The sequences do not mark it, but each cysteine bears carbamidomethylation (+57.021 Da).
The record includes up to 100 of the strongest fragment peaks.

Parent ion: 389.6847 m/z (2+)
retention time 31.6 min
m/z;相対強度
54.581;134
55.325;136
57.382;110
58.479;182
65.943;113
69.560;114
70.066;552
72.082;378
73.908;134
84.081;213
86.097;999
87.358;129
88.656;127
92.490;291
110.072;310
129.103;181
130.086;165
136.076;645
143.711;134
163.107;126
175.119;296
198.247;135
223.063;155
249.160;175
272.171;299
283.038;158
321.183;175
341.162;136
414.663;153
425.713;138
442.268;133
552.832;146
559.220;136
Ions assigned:
ion	m/z
imm(K-NH3)	84.081
y1	175.119
Proposed peptide: KNCSGGR, probability 60%

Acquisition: This one is from Sparus aurata. Conditions of this sample: material: liver; trial: net handling; time: 45 days. The digesting enzyme was trypsin. The experiment used Q Exactive as its mass spectrometer.